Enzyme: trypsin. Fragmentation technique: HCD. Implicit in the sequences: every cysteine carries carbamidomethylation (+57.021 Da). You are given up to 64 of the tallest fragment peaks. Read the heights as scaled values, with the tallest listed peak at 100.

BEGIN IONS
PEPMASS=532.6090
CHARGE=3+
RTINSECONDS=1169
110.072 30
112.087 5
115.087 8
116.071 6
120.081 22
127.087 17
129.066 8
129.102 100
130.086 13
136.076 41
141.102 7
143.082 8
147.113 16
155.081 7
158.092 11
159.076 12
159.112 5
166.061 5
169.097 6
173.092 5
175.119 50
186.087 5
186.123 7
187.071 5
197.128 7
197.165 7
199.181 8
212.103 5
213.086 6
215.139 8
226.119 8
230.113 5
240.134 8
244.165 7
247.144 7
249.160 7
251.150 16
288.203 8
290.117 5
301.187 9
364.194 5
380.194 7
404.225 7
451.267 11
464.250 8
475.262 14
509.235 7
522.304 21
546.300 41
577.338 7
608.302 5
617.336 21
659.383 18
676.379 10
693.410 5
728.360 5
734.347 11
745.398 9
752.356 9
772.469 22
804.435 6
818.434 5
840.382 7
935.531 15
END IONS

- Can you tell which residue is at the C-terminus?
  R = arginine.

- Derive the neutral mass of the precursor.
  The neutral mass is 1594.805 Da, from (m/z − 1.00728) × 3.

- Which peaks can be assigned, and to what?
  175.119 is y(1) +R | 404.225 is y(3) +TQ | 475.262 is y(4) +A | 546.300 is y(5) +A | 617.336 is y(6) +A | 745.398 is y(7) +Q | 251.150 is b(2) +LH | 380.194 is b(3) +E | 509.235 is b(4) +E | 608.302 is b(5) +V | 752.356 is b(7) +GS | 158.092 is y(1)-NH3 | 364.194 is y(7)-H2O++ | 734.347 is b(7)-H2O | 110.072 is imm. H | 112.087 is imm. R-NH3

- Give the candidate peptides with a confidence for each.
  LHEEVGSVQAAATQR
Confidence in the match: 99%

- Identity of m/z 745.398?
  That's y(7) at m/z 745.398, in other words the last 7 residues (QAAATQR), charge 1+.